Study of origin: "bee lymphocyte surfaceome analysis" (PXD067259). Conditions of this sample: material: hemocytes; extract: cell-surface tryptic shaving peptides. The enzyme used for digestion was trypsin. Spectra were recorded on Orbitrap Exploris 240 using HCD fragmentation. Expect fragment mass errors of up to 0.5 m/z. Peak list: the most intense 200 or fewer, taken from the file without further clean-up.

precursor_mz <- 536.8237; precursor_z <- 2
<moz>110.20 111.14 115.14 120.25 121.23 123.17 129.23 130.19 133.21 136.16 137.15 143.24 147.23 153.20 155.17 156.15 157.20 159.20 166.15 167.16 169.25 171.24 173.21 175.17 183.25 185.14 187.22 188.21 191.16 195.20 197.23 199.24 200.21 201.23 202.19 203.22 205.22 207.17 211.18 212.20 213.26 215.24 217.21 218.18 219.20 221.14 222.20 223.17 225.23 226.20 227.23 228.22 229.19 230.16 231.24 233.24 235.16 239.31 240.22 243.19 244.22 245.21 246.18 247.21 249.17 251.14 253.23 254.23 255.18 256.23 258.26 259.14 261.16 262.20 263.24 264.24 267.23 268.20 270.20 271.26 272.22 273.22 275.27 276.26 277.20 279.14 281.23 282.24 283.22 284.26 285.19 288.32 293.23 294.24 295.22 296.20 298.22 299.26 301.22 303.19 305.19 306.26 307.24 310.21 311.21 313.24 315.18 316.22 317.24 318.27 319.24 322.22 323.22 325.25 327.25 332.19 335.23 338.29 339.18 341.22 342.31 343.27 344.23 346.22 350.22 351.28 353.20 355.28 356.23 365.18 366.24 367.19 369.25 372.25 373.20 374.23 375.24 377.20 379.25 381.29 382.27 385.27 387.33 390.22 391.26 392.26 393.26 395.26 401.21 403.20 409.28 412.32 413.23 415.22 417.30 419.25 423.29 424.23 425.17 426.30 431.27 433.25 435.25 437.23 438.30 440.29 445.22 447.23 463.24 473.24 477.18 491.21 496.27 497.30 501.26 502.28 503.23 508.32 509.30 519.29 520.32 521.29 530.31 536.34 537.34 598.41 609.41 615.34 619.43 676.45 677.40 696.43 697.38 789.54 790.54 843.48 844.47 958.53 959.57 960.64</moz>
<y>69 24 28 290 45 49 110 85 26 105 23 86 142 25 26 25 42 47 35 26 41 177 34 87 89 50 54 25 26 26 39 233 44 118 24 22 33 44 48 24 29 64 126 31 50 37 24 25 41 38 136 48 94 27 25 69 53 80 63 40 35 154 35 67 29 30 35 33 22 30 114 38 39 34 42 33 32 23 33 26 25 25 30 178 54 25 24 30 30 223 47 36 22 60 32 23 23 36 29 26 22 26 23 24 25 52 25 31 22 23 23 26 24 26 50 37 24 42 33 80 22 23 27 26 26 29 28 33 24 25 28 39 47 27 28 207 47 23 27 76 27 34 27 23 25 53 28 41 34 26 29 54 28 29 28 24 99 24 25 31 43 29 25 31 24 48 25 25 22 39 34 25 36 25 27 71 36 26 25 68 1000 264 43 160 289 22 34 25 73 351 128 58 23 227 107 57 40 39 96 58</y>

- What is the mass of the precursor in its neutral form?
  The m/z less the proton mass (1.00728), all multiplied by 2, is 1071.633 Da.

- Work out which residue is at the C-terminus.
  K, that is, lysine.

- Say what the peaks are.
  Imm-F 120.25, y1-H2O 129.23, a2 143.24, y1 147.23, b2-H2O 153.20, b2 171.24, a3 256.23, y2-H2O 258.26, y2 276.26, b3 284.26, y3 423.29, y3 13C 424.23, y4 520.32, y4 13C 521.29, y5 619.43, y6 676.45, y6 13C 677.40, y7 789.54, y7 13C 790.54, y9 959.57, y9 13C 960.64

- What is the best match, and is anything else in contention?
  LGIIGVPFEK, 99%

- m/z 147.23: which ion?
  m/z 147.23, ion y1, the last residue (K), charge 1+.

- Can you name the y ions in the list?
  y1, y2, y3, y4, y5, y6, y7 and y9.

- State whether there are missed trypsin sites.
  No missed cleavages.